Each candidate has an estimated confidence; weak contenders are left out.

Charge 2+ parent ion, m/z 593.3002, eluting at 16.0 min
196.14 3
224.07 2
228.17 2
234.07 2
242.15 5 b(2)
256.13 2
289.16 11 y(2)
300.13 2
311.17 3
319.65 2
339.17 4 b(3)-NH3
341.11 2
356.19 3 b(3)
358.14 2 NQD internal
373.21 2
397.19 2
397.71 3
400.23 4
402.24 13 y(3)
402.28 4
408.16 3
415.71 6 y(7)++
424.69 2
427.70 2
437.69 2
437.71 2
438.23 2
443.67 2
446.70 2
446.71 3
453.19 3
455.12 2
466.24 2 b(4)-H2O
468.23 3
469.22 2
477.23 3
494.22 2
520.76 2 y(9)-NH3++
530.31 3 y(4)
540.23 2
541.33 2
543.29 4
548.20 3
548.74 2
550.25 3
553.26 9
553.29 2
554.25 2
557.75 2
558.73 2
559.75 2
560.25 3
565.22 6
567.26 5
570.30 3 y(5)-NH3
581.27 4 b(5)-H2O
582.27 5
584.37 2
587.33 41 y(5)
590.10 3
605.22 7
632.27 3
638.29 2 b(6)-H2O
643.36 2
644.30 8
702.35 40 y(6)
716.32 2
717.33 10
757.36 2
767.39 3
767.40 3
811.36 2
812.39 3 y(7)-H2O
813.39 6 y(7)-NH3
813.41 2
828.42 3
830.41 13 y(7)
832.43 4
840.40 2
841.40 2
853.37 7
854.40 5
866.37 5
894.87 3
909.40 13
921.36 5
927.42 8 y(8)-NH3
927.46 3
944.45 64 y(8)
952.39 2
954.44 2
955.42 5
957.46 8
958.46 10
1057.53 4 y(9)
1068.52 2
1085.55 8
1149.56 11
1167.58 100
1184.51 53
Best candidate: QINQDGQLNR
Estimated confidence: 99%
Not ruled out: none
Theoretical neutral mass: 1184.5898 Da
Share of listed intensity explained: 36%
Bond coverage: 8 of 9
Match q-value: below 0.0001
Taxon: Caulobacter vibrioides
Measured neutral mass: 1184.586 Da
Peptide ends: one end was not made by the enzyme
Order taken from the database: N9-R10

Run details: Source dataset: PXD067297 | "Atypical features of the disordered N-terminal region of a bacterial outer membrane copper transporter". Biological source: Caulobacter vibrioides NA1000. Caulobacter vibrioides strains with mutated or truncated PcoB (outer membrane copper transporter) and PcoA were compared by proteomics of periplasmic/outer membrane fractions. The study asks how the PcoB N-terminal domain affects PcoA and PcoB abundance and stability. Experimental condition: strain: NA1000; medium: PYE. The sample was digested using trypsin. Instrument used: timsTOF Pro.